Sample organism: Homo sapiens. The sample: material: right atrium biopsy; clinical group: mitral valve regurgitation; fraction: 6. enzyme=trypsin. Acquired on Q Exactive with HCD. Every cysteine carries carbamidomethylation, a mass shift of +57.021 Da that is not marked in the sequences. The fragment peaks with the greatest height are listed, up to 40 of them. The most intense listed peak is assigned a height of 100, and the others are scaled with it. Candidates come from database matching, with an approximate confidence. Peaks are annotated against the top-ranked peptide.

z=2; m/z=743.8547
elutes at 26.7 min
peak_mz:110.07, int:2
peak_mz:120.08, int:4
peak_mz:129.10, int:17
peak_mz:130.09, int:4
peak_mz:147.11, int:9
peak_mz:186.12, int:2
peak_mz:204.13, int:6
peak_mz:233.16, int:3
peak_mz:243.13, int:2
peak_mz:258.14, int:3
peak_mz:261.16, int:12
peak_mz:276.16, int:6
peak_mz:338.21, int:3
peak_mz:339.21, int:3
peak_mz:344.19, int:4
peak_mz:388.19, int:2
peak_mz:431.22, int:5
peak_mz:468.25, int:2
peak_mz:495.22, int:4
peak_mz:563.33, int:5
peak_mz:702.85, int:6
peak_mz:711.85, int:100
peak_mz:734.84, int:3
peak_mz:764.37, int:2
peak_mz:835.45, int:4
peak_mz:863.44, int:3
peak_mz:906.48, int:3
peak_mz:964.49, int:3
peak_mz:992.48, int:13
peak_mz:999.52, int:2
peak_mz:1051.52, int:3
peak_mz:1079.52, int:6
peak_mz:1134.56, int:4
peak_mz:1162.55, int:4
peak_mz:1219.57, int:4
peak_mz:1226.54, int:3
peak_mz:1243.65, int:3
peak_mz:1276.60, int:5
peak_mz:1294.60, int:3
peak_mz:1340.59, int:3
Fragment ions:
* 120.08 = immonium F
* 129.10 = y(1)-H2O
* 130.09 = y(1)-NH3
* 147.11 = y(1)
* 186.12 = y(2)-H2O
* 204.13 = y(2)
* 233.16 = a(2)
* 344.19 = y(4)-CH4SO
* 431.22 = y(5)-CH4SO
* 495.22 = y(5)
* 711.85 = p-CH4SO(2+)
* 734.84 = p-H2O(2+)
* 764.37 = b(5)
* 835.45 = a(6)
* 863.44 = b(6)
* 964.49 = a(7)
* 992.48 = b(7)
* 1051.52 = a(8)
* 1079.52 = b(8)
* 1162.55 = y(10)-CH4SO
* 1219.57 = b(10)-CH4SO
* 1226.54 = b(9)
* 1276.60 = b(11)-CH4SO
* 1340.59 = b(11)
ID: FLREW(+31.99)VESM(+15.99)GGK, probability 85% / other, probability 15%
Modified residues: dioxidation on W5 and oxidation on M9
Chemical formula: C65H99N17O21S
Calculated monoisotopic mass: 1485.6922 Da
Explained intensity: 78%
Cleavages seen: 7 of 11
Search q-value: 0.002
Neutral mass: 1485.695 Da